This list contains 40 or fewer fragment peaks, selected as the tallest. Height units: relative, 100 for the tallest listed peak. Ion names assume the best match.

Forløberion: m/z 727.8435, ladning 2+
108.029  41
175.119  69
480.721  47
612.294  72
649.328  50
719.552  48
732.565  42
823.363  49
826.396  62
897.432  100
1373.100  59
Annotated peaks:
m/z 175.12: y1+
m/z 612.29: y4+
m/z 826.40: y6+
m/z 897.43: y7+
Best hit: GTNGDIAVDHYHR, 90%
Modified residues: none; Theoretical neutral mass: 1453.6698 Da; Precursor error: +1.8 ppm; Backbone bonds with an ion: 4 of 12; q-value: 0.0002; Source protein: Aryl-phospho-beta-d-glucosidase (BATR1942_20385, A0ABM5M498); Location: 51-63; Taxon: Bacillus atrophaeus; Neutral mass: 1453.672 Da; Stretches of unproven order: G1-I6, V8-D9, H10-H12

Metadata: Sample species: Bacillus atrophaeus ATCC 9372. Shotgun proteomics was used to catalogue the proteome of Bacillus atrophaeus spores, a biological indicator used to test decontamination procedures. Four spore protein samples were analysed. Recorded for this sample: strain: ATCC 9372; material: spores; extract: SDS-PAGE single band, trypsin digest. Cleaved with trypsin. Which instrument? Q Exactive HF.